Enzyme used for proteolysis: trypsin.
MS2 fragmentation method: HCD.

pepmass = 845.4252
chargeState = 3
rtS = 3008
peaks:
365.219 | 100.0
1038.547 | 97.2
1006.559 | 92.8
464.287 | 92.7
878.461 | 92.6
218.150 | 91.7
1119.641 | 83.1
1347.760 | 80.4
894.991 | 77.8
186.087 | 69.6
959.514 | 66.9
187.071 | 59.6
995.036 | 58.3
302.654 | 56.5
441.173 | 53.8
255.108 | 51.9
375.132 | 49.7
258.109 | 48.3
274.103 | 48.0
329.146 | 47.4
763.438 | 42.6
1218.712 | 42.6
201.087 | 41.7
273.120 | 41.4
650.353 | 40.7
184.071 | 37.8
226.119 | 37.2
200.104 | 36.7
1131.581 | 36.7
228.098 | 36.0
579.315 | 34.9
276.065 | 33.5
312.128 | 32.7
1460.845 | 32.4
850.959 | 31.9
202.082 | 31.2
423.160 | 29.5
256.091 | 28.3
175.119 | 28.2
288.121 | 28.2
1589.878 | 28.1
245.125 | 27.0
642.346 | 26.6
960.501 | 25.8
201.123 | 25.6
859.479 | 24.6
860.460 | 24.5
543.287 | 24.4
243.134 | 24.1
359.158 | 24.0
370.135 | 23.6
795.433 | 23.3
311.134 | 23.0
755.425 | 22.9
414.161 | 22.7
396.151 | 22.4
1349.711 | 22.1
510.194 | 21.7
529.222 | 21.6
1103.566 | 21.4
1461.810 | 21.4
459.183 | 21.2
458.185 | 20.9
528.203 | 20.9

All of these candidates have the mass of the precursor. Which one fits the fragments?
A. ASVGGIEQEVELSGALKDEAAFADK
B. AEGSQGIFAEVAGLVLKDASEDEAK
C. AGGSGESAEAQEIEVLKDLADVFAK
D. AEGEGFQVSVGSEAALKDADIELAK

Final answer: C, AGGSGESAEAQEIEVLKDLADVFAK. Matches among the b and y ions: 0 for A, 3 for B, 22 for C and 3 for D.

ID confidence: very high, 99%
Fragment assignments: 365.219 is y3, 1038.547 is y19^2+, 1006.559 is y9, 464.287 is y4, 878.461 is y8, 218.150 is y2, 1119.641 is y10, 1347.760 is y12, 894.991 is y16^2+, 186.087 is b3, 959.514 is y17^2+, 187.071 is internal GE, 995.036 is y18^2+, 441.173 is b6-18, 255.108 is b4-18, 258.109 is internal QE, 274.103 is internal SGE, 329.146 is internal EAQ, 763.438 is y7, 1218.712 is y11, 201.087 is internal AE, 273.120 is b4, 650.353 is y6, 184.071 is internal GGS-18, 200.104 is internal AQ, 1131.581 is y21^2+, 579.315 is y5, 312.128 is b5-18, 1460.845 is y13, 850.959 is y15-17^2+, 202.082 is internal GGS, 256.091 is internal SGE-18, 288.121 is internal ESA, 1589.878 is y14, 245.125 is a4, 201.123 is y2-17, 859.479 is y15^2+, 860.460 is y8-18, 243.134 is internal EI, 359.158 is internal SAEA, 311.134 is internal EAQ-18, 459.183 is b6, 458.185 is internal EAQE, 528.203 is b7-18